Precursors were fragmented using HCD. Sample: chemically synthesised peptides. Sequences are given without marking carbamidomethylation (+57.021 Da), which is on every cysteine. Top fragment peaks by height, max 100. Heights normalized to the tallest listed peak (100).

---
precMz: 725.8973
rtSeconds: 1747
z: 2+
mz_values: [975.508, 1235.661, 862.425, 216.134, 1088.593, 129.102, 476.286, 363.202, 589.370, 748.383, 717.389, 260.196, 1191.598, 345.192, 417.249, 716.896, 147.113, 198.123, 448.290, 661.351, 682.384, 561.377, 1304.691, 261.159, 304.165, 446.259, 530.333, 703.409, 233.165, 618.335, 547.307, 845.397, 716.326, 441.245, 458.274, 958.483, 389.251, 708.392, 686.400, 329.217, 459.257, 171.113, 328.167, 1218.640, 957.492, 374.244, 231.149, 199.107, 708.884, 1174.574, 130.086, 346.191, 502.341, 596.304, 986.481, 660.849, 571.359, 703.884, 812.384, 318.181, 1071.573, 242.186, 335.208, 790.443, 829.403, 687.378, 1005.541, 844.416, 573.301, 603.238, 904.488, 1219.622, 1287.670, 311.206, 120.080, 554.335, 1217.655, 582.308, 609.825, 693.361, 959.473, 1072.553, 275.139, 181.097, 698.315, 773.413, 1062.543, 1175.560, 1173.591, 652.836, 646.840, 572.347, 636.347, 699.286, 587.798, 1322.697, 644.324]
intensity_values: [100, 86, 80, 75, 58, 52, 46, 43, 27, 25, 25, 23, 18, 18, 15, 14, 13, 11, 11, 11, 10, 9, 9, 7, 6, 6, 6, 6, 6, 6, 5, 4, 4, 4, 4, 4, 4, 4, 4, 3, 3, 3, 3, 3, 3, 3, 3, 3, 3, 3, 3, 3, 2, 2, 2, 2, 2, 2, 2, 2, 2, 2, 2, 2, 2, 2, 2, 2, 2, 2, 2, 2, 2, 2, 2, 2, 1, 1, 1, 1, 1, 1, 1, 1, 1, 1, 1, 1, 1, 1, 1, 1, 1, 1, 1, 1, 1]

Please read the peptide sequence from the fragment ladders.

Precursor: m/z 725.8973; charge: 2+; neutral mass: 1449.780 Da.

y series, reading in from the C-terminus, initial value water plus a proton (19.018):
y1 147.113: +128.095 = K
y2 260.196: +113.083 = L/I
y? 446.259: +186.063 = a gap consistent with W, or A + D, or E + G
y? 547.307: +101.048 = T
y? 661.351: +114.044 = N
y? 748.383: +87.032 = S
y? 862.425: +114.042 = N
y? 975.508: +113.083 = L/I
y? 1088.593: +113.085 = L/I
y? 1235.661: +147.068 = F
How far from the last y ion to MH+? 215.13 = a gap consistent with K + S

b-ion ladder, read starting at the N-terminus, from a single proton (1.007):
b2 216.134: +215.127 = a gap consistent with K + S
b3 363.202: +147.068 = F
b4 476.286: +113.084 = L/I
b5 589.370: +113.084 = L/I
b6 703.409: +114.039 = N
b7 790.443: +87.034 = S
b8 904.488: +114.045 = N
b9 1005.541: +101.053 = T
b11 1191.598: +186.057 = a gap consistent with A + D, or E + G
b12 1304.691: +113.093 = L/I
MH+ minus water minus the last b ion: 128.09 = K

Together the steps give {215.127}FLLNSNT{186.057}LK, with each open stretch written as its mass. L stands for leucine or isoleucine, which have the same mass.

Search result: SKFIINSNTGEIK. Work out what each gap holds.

Gap 215.127 -> SK (215.127)
Gap 186.057 -> GE (186.064)
Whole peptide: calculated 1449.783 Da, measured 1449.780.

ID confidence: firm, 99%
Fragment assignments: 147.11 [y1] | 260.20 [y2] | 446.26 [y4] | 547.31 [y5] | 661.35 [y6] | 748.38 [y7] | 862.43 [y8] | 975.51 [y9] | 1088.59 [y10] | 1235.66 [y11] | 618.34 [y11^2] | 682.38 [y12^2] | 216.13 [b2] | 363.20 [b3] | 476.29 [b4] | 589.37 [b5] | 703.41 [b6] | 790.44 [b7] | 904.49 [b8] | 1005.54 [b9] | 1191.60 [b11] | 596.30 [b11^2] | 1304.69 [b12] | 129.10 [y1-18] | 130.09 [y1-17] | 242.19 [y2-18] | 644.32 [y6-17] | 844.42 [y8-18] | 845.40 [y8-17] | 957.49 [y9-18] | 958.48 [y9-17] | 1071.57 [y10-17] | 1217.66 [y11-18] | 1218.64 [y11-17] | 609.83 [y11-17^2] | 198.12 [b2-18] | 199.11 [b2-17] | 345.19 [b3-18] | 458.27 [b4-18] | 459.26 [b4-17] | 571.36 [b5-18] | 572.35 [b5-17] | 773.41 [b7-17] | 1173.59 [b11-18] | 1174.57 [b11-17] | 335.21 [a3] | 448.29 [a4] | 561.38 [a5] | 716.90 [precursor-18^2] | 717.39 [precursor-17^2] | 233.17 [int(FI-28)] | 261.16 [int(FI)] | 374.24 [int(FII)] | 389.25 [int(KFI)] | 502.34 [int(KFII)] | 120.08 [F immonium]